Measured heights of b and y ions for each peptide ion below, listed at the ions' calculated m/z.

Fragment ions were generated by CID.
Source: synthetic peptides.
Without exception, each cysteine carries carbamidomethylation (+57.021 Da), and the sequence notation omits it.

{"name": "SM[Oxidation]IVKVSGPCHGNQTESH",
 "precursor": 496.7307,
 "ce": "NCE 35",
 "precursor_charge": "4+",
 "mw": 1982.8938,
 "peakList": [[156.0768, 2, "y1"], [235.0747, 13, "b2"], [237.1032, 1, "y4++"], [243.1088, 5, "y2"], [288.1647, 1, "b5++"], [301.1324, 1, "y5++"], [337.6989, 1, "b6++"], [348.1588, 4, "b3"], [357.1421, 1, "y9+++"], [358.1539, 1, "y6++"], [372.1514, 3, "y3"], [381.2149, 2, "b7++"], [386.6646, 1, "y7++"], [389.4930, 4, "y10+++"], [404.8670, 1, "b11+++"], [408.5001, 2, "y11+++"], [409.7257, 2, "b8++"], [437.5108, 3, "y12+++"], [447.2272, 5, "b4"], [455.1941, 2, "y8++"], [458.2520, 2, "b9++"], [470.5336, 4, "y13+++"], [473.1991, 4, "y4"], [504.5746, 1, "b14+++"], [513.2319, 11, "y14+++"], [535.2094, 1, "y9++"], [538.2572, 1, "b15+++"], [538.2674, 1, "b10++"], [546.2547, 22, "y15+++"], [575.3221, 7, "b5"], [581.2714, 2, "b16+++"], [583.9494, 100, "y16+++"], [601.2576, 1, "y5"], [606.7968, 4, "b11++"], [610.2820, 2, "b17+++"], [612.2465, 15, "y11++"], [632.9612, 6, "y17+++"], [635.3076, 1, "b12++"], [655.7626, 16, "y12++"], [674.3906, 2, "b6"], [692.3290, 2, "b13++"], [705.2968, 9, "y13++"], [715.3005, 1, "y6"], [756.3583, 2, "b14++"], [761.4226, 1, "b7"], [769.3442, 4, "y14++"], [772.3220, 2, "y7"], [806.8821, 1, "b15++"], [818.4440, 1, "b8"], [818.8785, 1, "y15++"], [871.4034, 1, "b16++"], [909.3809, 1, "y8"], [914.9194, 1, "b17++"], [915.4968, 1, "b9"], [1069.4116, 1, "y9"], [1075.5275, 1, "b10"]]}

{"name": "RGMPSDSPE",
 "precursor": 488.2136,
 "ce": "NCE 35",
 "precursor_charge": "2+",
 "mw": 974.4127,
 "peakList": [[148.0604, 1, "y1"], [214.1299, 1, "b2"], [245.1132, 71, "y2"], [265.1312, 1, "b5++"], [322.6447, 1, "b6++"], [332.1452, 10, "y3"], [345.1703, 15, "b3"], [366.1607, 1, "b7++"], [414.6871, 7, "b8++"], [442.2231, 1, "b4"], [447.1722, 1, "y4"], [529.2551, 2, "b5"], [534.2042, 1, "y5"], [631.2570, 13, "y6"], [644.2820, 11, "b6"], [731.3141, 100, "b7"], [762.2974, 1, "y7"], [819.3189, 1, "y8"], [828.3669, 1, "b8"]]}

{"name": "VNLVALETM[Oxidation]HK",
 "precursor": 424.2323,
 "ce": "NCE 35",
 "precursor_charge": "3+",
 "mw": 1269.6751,
 "peakList": [[147.1128, 1, "y1"], [214.1186, 22, "b2"], [216.1072, 1, "y3++"], [266.6310, 3, "y4++"], [284.1717, 1, "y2"], [327.2027, 9, "b3"], [331.1523, 4, "y5++"], [387.6944, 6, "y6++"], [423.2129, 1, "y7++"], [431.2071, 1, "y3"], [472.7471, 49, "y8++"], [497.3082, 4, "b5"], [529.2892, 98, "y9++"], [532.2548, 5, "y4"], [586.3106, 100, "y10++"], [610.3923, 1, "b6"], [661.2974, 12, "y5"], [739.4349, 1, "b7"], [774.3815, 1, "y6"], [845.4186, 2, "y7"], [944.4870, 1, "y8"]]}

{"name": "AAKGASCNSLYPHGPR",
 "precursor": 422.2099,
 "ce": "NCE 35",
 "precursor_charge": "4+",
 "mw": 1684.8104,
 "peakList": [[136.0919, 2, "b3++"], [143.0815, 7, "b2"], [156.0889, 1, "y4+++"], [165.1002, 1, "y3++"], [175.1190, 2, "y1"], [200.1212, 2, "b5++"], [233.6297, 6, "y4++"], [243.6372, 8, "b6++"], [271.1765, 3, "b3"], [272.1717, 3, "y2"], [280.4889, 1, "y7+++"], [282.1561, 33, "y5++"], [309.4996, 18, "y8+++"], [323.6525, 23, "b7++"], [328.1979, 1, "b4"], [329.1932, 7, "y3"], [347.5139, 14, "y9+++"], [363.6877, 27, "y6++"], [380.6740, 13, "b8++"], [399.2350, 14, "b5"], [400.8575, 25, "y10+++"], [424.1900, 1, "b9++"], [429.8681, 7, "y11+++"], [453.2154, 2, "b13+++"], [453.5472, 2, "y12+++"], [463.7458, 60, "y8++"], [472.5544, 3, "y13+++"], [480.7320, 5, "b10++"], [486.2671, 13, "b6"], [504.5735, 7, "b15+++"], [515.2527, 44, "y14+++"], [520.7672, 100, "y9++"], [538.9317, 12, "y15+++"], [562.2637, 1, "b11++"], [563.3049, 25, "y5"], [600.7826, 4, "y10++"], [610.7900, 1, "b12++"], [644.2986, 1, "y11++"], [646.2977, 8, "b7"], [679.3195, 1, "b13++"], [679.8171, 1, "y12++"], [707.8303, 1, "b14++"], [726.3682, 4, "y6"], [760.3406, 3, "b8"], [772.3754, 1, "y14++"], [839.4523, 1, "y7"], [847.3727, 1, "b9"]]}

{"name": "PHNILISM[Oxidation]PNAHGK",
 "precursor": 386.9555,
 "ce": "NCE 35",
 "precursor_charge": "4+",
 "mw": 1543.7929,
 "peakList": [[114.4026, 1, "y3+++"], [118.0631, 1, "b2++"], [138.0816, 1, "y4+++"], [147.1128, 2, "y1"], [171.1002, 1, "y3++"], [175.0846, 2, "b3++"], [176.0959, 1, "y5+++"], [204.1343, 1, "y2"], [208.4468, 1, "y6+++"], [231.6266, 7, "b4++"], [235.1190, 4, "b2"], [257.4586, 1, "y7+++"], [286.4693, 3, "y8+++"], [288.1686, 19, "b5++"], [312.1666, 5, "y6++"], [324.1640, 12, "y9+++"], [341.1932, 2, "y3"], [344.7107, 7, "b6++"], [349.1619, 4, "b3"], [361.8587, 13, "y10+++"], [399.5534, 1, "y11+++"], [412.2303, 1, "y4"], [429.2003, 41, "y8++"], [437.5677, 1, "y12+++"], [447.8959, 1, "b12+++"], [462.2459, 47, "b4"], [466.9031, 3, "b13+++"], [483.2540, 1, "y13+++"], [485.7424, 100, "y9++"], [510.2708, 1, "b9++"], [526.2732, 1, "y5"], [542.2844, 24, "y10++"], [575.3300, 13, "b5"], [623.3260, 7, "y6"], [655.8479, 1, "y12++"], [671.3403, 1, "b12++"], [688.4141, 1, "b6"], [770.3614, 1, "y7"], [775.4461, 1, "b7"], [857.3934, 1, "y8"]]}

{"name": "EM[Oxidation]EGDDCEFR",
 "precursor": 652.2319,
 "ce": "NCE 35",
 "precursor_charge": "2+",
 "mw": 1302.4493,
 "peakList": [[277.0853, 7, "b2"], [322.1874, 58, "y2"], [406.1279, 5, "b3"], [421.1609, 1, "y6++"], [451.2299, 45, "y3"], [463.1493, 2, "b4"], [514.1929, 40, "y8++"], [578.1763, 14, "b5"], [611.2606, 100, "y4"], [693.2032, 8, "b6"], [726.2875, 83, "y5"], [841.3145, 36, "y6"], [853.2339, 4, "b7"], [898.3359, 77, "y7"], [982.2764, 5, "b8"], [1027.3785, 75, "y8"], [1129.3448, 6, "b9"], [1174.4139, 2, "y9"]]}

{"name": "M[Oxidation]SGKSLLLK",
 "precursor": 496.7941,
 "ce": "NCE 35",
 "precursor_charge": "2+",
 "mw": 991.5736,
 "peakList": [[147.1128, 21, "y1"], [210.5992, 1, "b4++"], [235.0747, 21, "b2"], [254.1152, 1, "b5++"], [260.1969, 34, "y2"], [292.0962, 5, "b3"], [310.6573, 2, "b6++"], [351.2496, 3, "y6++"], [367.1993, 4, "b7++"], [373.2809, 12, "y3"], [379.7604, 17, "y7++"], [420.1911, 7, "b4"], [423.7413, 20, "b8++"], [486.3650, 8, "y4"], [507.2232, 2, "b5"], [573.3970, 55, "y5"], [620.3073, 13, "b6"], [701.4920, 18, "y6"], [733.3913, 66, "b7"], [758.5134, 64, "y7"], [845.5455, 24, "y8"], [846.4753, 100, "b8"]]}

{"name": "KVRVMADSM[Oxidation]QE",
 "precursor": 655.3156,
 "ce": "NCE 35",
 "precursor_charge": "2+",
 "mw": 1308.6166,
 "peakList": [[228.1707, 1, "b2"], [276.1190, 10, "y2"], [343.2125, 1, "b6++"], [384.2718, 6, "b3"], [423.1544, 5, "y3"], [444.2420, 5, "b8++"], [483.3402, 3, "b4"], [510.1864, 18, "y4"], [517.7597, 57, "b9++"], [541.7339, 6, "y9++"], [581.7890, 100, "b10++"], [591.2681, 12, "y10++"], [614.3807, 43, "b5"], [625.2134, 9, "y5"], [685.4178, 11, "b6"], [696.2505, 5, "y6"], [800.4447, 55, "b7"], [827.2910, 7, "y7"], [887.4767, 8, "b8"], [926.3594, 6, "y8"], [1034.5122, 24, "b9"], [1082.4604, 4, "y9"], [1162.5707, 5, "b10"], [1181.5289, 8, "y10"]]}

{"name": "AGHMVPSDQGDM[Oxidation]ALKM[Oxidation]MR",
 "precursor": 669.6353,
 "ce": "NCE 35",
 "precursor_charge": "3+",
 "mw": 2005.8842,
 "peakList": [[199.0863, 1, "b4++"], [227.1011, 2, "y3++"], [266.1248, 11, "b3"], [291.1485, 1, "y4++"], [297.1469, 1, "b6++"], [306.1594, 2, "y2"], [347.6906, 1, "y5++"], [383.2091, 1, "y6++"], [397.1653, 12, "b4"], [398.1763, 5, "b8++"], [453.1948, 4, "y3"], [456.7268, 7, "y7++"], [462.2056, 2, "b9++"], [490.7164, 2, "b10++"], [496.2337, 37, "b5"], [514.2403, 5, "y8++"], [542.7510, 7, "y9++"], [548.2299, 7, "b11++"], [581.2898, 7, "y4"], [593.2864, 5, "b6"], [657.2661, 13, "b13++"], [664.2938, 1, "y11++"], [680.3185, 1, "b7"], [694.3738, 3, "y5"], [707.8098, 1, "y12++"], [713.8081, 2, "b14++"], [756.3362, 100, "y13++"], [765.4109, 11, "y6"], [795.3454, 5, "b8"], [805.8704, 33, "y14++"], [851.3733, 1, "b16++"], [871.3906, 35, "y15++"], [912.4464, 2, "y7"], [916.8936, 5, "b17++"], [923.4040, 1, "b9"], [939.9201, 3, "y16++"], [968.4308, 1, "y17++"], [980.4254, 2, "b10"], [1027.4733, 1, "y8"], [1084.4948, 1, "y9"], [1095.4524, 3, "b11"], [1212.5533, 1, "y10"], [1242.4878, 1, "b12"], [1313.5249, 1, "b13"], [1426.6090, 1, "b14"], [1511.6650, 1, "y13"]]}

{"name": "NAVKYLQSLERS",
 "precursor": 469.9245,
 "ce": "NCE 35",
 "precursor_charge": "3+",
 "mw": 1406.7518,
 "peakList": [[186.0873, 15, "b2"], [196.1004, 1, "y3++"], [207.1290, 1, "b4++"], [252.6425, 2, "y4++"], [262.1510, 1, "y2"], [285.1557, 9, "b3"], [296.1585, 5, "y5++"], [345.2027, 1, "b6++"], [360.1878, 4, "y6++"], [391.1936, 17, "y3"], [409.2320, 16, "b7++"], [413.2507, 1, "b4"], [416.7298, 7, "y7++"], [452.7480, 19, "b8++"], [498.2614, 2, "y8++"], [504.2776, 9, "y4"], [509.2900, 1, "b9++"], [562.3090, 23, "y9++"], [576.3140, 1, "b5"], [591.3097, 34, "y5"], [611.8431, 100, "y10++"], [647.3617, 8, "y11++"], [689.3981, 4, "b6"], [719.3682, 5, "y6"], [817.4567, 2, "b7"], [832.4523, 3, "y7"], [904.4887, 1, "b8"], [995.5156, 1, "y8"], [1017.5728, 1, "b9"]]}

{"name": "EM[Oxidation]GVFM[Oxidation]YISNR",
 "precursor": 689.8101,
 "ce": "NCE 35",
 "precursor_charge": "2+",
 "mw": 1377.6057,
 "peakList": [[277.0853, 3, "b2"], [289.1619, 9, "y2"], [334.1067, 2, "b3"], [376.1939, 100, "y3"], [400.1920, 2, "y6++"], [433.1751, 5, "b4"], [473.7262, 9, "y7++"], [489.2780, 33, "y4"], [523.2604, 1, "y8++"], [551.7711, 7, "y9++"], [580.2436, 2, "b5"], [625.2888, 8, "y10++"], [652.3413, 49, "y5"], [727.2789, 3, "b6"], [799.3767, 41, "y6"], [890.3423, 2, "b7"], [946.4451, 95, "y7"], [1003.4263, 11, "b8"], [1045.5135, 2, "y8"], [1090.4584, 2, "b9"], [1102.5350, 17, "y9"], [1204.5013, 1, "b10"], [1249.5704, 1, "y10"]]}